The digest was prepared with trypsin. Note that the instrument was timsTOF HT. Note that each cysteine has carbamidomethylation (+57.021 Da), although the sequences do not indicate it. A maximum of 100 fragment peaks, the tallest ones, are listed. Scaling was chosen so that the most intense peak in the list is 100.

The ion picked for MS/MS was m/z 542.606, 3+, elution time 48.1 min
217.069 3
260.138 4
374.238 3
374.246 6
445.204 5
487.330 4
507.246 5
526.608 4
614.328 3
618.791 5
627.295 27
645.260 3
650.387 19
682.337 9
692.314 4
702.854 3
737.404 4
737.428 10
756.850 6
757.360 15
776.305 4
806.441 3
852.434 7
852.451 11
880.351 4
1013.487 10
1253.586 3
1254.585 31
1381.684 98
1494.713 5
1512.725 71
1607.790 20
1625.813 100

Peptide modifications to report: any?
Modified: yes (deamidation on N8).

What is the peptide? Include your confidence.
LMKPGSCN(deam)SYILNK
ID confidence: firm

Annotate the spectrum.
ion	m/z
precursor	1625.81
y12	1381.68
y13	1512.73
y11(2+)	627.30
y5	650.39
y7	852.45
y6	737.43
y12-H2O(2+)	682.34
y13(2+)	756.85
b8(2+)	445.20
y13-H2O	1494.71
y11-NH3(2+)	618.79
y4	487.33
y11	1253.59
y3	374.24
b6	614.33